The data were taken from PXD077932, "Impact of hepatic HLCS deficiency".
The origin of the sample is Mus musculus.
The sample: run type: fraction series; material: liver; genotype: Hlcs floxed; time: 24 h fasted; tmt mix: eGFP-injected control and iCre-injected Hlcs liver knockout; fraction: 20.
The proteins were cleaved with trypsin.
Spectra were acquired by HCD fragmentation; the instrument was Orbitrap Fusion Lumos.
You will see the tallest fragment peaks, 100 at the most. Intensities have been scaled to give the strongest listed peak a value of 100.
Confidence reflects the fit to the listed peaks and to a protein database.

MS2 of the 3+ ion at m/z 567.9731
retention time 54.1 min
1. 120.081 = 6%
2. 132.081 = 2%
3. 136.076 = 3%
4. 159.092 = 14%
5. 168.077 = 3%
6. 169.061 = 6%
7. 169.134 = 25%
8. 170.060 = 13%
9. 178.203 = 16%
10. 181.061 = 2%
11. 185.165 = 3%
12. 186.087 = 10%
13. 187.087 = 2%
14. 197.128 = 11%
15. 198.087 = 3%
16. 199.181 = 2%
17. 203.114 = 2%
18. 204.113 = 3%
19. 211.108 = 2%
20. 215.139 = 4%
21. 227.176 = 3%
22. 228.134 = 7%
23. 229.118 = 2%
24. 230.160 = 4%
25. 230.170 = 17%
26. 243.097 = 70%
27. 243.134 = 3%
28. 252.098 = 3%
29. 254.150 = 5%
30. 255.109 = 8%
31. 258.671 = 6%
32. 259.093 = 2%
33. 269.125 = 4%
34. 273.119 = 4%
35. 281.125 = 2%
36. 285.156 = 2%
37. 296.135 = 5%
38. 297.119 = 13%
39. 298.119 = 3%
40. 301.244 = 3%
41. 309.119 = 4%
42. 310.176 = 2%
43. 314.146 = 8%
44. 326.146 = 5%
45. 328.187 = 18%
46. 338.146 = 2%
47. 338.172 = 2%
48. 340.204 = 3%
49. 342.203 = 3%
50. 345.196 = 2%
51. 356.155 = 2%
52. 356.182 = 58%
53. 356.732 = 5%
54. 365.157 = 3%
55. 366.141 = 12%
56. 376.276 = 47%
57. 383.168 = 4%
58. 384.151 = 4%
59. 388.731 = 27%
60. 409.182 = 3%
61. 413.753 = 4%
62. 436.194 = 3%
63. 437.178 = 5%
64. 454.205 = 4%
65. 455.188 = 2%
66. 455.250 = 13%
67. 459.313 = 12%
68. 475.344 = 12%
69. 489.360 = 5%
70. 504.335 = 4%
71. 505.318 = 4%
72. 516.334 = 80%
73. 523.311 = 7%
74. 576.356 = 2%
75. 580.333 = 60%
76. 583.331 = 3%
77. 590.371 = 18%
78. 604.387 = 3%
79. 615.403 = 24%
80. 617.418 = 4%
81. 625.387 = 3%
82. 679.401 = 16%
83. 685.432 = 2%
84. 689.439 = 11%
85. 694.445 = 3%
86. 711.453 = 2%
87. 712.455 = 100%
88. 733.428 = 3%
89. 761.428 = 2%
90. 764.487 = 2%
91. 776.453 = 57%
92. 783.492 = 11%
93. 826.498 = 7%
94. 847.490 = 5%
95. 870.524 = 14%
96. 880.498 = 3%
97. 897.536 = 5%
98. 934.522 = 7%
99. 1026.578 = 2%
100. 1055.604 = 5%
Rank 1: [Acetyl]-AELVQGQSAPVGM[Oxidation]K[TMT6plex]
Posterior probability: 99%
Other possibilities: n/a
Modified residues: acetylation on the N-terminus, oxidation on M13 and a TMT 6/10/11-plex tag on K14
Elemental formula: C70[13C]4H125N18[15N]O24S
Matched intensity: 66%
Bonds covered: 10 of 13
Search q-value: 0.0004
Protein match: Far upstream element (FUSE) binding protein 3 (Fubp3, Q3TIX6)
Protein positions: 2-15
Fragment ions: cleaved tag at 230.170, b2 at 243.097, int(PVG) at 254.150, int(GQS-H2O) at 255.109, int(GQS) at 273.119, int(VQG) at 285.156, int(QGQ) at 314.146, a3 at 328.187, b3-H2O at 338.172, y4++ at 340.204, int(ELV) at 342.203, b3 at 356.182, y5-CH4SO++ at 356.732, y1 at 376.276, y5++ at 388.731, b4 at 455.250, y2-CH4SO at 459.313, y3-CH4SO at 516.334, y2 at 523.311, y3 at 580.333, y4-CH4SO at 615.403, y4 at 679.401, y5-CH4SO at 712.455, y5 at 776.453, y6-CH4SO at 783.492, y6 at 847.490, y7-CH4SO at 870.524, y7 at 934.522, y9-CH4SO at 1055.604